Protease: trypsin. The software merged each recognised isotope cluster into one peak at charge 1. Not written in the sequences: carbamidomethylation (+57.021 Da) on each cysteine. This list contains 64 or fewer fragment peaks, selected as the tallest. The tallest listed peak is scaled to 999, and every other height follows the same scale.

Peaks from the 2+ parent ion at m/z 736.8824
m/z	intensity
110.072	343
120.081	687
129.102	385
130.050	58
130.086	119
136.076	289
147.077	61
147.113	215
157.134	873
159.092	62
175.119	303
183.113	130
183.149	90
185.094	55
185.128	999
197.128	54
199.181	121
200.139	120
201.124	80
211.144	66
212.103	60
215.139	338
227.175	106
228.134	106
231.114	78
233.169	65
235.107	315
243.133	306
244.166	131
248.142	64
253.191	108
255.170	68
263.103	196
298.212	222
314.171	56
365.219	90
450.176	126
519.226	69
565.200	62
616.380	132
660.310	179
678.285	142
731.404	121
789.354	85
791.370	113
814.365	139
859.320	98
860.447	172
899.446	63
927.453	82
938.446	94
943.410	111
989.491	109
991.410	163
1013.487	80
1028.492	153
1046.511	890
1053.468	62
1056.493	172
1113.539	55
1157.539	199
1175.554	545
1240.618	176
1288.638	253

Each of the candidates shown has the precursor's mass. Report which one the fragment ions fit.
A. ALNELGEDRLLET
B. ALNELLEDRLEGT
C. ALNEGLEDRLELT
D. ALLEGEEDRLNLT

Answer: D
b and y ions that find a matching peak: 2 for A, 2 for B, 3 for C and 11 for D.

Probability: 99%
Ions assigned:
ion	m/z
b2	185.128
y9	1046.511
a2	157.134
y10	1175.554
y2-H2O	215.139
LE internal	243.133
y11	1288.638
b3	298.212
y10-H2O	1157.539
b11	1240.618
y7	860.447
y9-H2O	1028.492
y5	616.380
y6	731.404
LL-CO internal	199.181
LN-CO internal	200.139
y8	989.491
LN internal	228.134
LL internal	227.175
b9	1013.487